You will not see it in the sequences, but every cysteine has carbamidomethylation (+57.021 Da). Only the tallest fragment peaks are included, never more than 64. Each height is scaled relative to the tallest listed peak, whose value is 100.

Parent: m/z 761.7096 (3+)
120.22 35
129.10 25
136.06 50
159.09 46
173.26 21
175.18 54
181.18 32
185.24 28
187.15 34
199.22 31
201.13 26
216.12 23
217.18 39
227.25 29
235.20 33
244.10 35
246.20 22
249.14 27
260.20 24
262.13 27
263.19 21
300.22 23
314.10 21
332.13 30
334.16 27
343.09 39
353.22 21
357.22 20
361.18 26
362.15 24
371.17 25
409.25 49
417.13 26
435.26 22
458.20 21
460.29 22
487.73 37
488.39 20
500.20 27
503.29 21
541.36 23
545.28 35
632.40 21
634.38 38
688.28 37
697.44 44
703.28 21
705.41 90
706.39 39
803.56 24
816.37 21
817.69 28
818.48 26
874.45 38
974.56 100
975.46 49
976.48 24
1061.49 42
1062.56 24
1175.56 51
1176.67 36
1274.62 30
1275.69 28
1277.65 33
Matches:
1. DAFTTICTVVNSPGDAPKPHR - 99%
Monoisotopic mass: 2282.1114 Da | Cleavages seen: 11 of 20 | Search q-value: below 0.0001 | Protein: Retinoic acid-induced protein 1 (RAI1, Q7Z5J4) | Organism: Homo sapiens | Observed mass: 2282.107 Da | Residues the ladder does not order: D1-A2, T5-V9, P13-D15, P17-K18, P19-H20
Marked peaks:
y9: 974.56
y6: 705.41
y1: 175.18
y11: 1175.56
y3: 409.25
a2: 159.09
y10: 1061.49
y6 iso1: 706.39
y5: 634.38
y9^2+: 487.73
y11 iso1: 1176.67
F immonium: 120.22
b2: 187.15
y12: 1274.62
y12 iso1: 1275.69
b3: 334.16
b4-18: 417.13
y10 iso1: 1062.56
b4: 435.26
y6^2+: 353.22
b16-18^2+: 816.37

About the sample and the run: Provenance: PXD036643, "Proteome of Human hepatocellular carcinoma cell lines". organism=Homo sapiens. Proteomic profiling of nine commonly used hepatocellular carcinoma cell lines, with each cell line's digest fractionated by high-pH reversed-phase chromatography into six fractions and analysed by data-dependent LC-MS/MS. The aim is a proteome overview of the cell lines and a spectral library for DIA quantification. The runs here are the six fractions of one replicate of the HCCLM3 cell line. Sample details: run type: fraction series; strain: HCCLM3; material: cultured cells; health: hepatocellular carcinoma; medium: DMEM with 10% fetal bovine serum; extract: whole-cell lysate tryptic peptides, high-pH reversed-phase fractionated; fraction: 5. For digestion, trypsin was used. Measured on Q Exactive HF (HCD). Expect fragment mass errors of up to 0.5 m/z.